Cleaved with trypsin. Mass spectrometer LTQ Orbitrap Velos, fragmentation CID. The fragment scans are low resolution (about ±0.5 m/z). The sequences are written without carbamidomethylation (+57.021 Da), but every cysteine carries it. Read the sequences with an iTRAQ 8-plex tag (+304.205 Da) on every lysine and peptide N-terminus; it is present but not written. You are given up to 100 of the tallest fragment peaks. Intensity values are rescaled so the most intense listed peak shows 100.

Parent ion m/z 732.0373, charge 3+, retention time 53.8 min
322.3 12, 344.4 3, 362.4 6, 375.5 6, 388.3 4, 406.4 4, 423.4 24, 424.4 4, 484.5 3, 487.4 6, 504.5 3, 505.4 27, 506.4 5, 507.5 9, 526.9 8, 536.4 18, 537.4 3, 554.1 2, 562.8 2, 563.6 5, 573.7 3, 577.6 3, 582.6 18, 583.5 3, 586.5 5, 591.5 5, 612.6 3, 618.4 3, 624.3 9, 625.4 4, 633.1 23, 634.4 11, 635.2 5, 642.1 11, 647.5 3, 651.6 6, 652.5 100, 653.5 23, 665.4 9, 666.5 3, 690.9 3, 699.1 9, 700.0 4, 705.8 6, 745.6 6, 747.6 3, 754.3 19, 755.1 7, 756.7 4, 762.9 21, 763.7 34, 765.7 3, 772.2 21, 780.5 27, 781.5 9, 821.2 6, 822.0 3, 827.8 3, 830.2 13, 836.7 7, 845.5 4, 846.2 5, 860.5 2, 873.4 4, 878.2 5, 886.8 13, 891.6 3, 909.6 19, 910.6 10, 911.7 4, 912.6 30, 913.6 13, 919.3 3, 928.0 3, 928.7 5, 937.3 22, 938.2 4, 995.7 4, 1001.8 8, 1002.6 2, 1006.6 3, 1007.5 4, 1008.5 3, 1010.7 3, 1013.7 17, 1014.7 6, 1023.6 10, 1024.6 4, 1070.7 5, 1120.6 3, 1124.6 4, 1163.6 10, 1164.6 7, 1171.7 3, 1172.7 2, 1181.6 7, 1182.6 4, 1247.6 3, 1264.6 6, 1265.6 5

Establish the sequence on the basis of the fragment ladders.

Converting the precursor at m/z 732.0373 (3+) to neutral mass gives 2193.090 Da.

y series, C-terminal end first, starting from the mass of water plus a proton (19.018):
y2 322.3: +303.3 = a gap that may be F + R, or M(+15.99) + R (this step gives no order)
y3 423.4: +101.1 = T
y4 536.4: +113.0 = L/I
y5 665.4: +129.0 = E
y6 780.5: +115.1 = D
y7 909.6: +129.1 = E
y8 1023.6: +114.0 = N
y9 1124.6: +101.0 = T
y10 1181.6: +57.0 = G
Subtracting the last y ion from MH+: 1012.5 = a gap (residues unknown)

b series from the N-terminal end, starting value H+ (1.007):
b1 406.4: +405.4 = T with the terminal +304.21
b2 505.4: +99.0 = V
b3 652.5: +147.1 = F
b5 912.6: +260.1 = a gap that may be E + M, or F + L/I, or L/I + M(+15.99), or P + Y (this step gives no order)
b6 1013.7: +101.1 = T
b7 1070.7: +57.0 = G
b8 1171.7: +101.0 = T

What the steps support is TVF{260.1}TGTNEDELT{303.3}; they leave the rest open. L stands for leucine or isoleucine, which have the same mass.

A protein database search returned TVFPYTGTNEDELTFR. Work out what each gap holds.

PY accounts for the 260.1 gap (calc. 260.116).
FR accounts for the 303.3 gap (calc. 303.170).
The peptide's calculated mass is 2193.090 Da.

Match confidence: near certain, 99%
Fragment annotation: {"y2": 322.3, "b1": 406.4, "y3": 423.4, "y3 13C": 424.4, "b2-H2O": 487.4, "b2": 505.4, "b2 13C": 506.4, "b6^2": 507.5, "y4": 536.4, "y4 13C": 537.4, "y10-H2O^2": 582.6, "y11-H2O^2": 633.1, "y11^2": 642.1, "y5-H2O": 647.5, "b3": 652.5, "b3 13C": 653.5, "y5": 665.4, "y5 13C": 666.5, "b10-H2O^2": 699.1, "y13-H2O^2": 762.9, "y13^2": 772.2, "y6": 780.5, "y6 13C": 781.5, "b12^2": 830.2, "y14^2": 845.5, "b13^2": 886.8, "y7": 909.6, "y7 13C": 910.6, "b5": 912.6, "b5 13C": 913.6, "b14^2": 937.3, "b6-H2O": 995.7, "b15-H2O^2": 1001.8, "b6": 1013.7, "b6 13C": 1014.7, "y8": 1023.6, "y8 13C": 1024.6, "b7": 1070.7, "y9": 1124.6, "y10-H2O": 1163.6, "b8": 1171.7, "b8 13C": 1172.7, "y10": 1181.6, "y10 13C": 1182.6}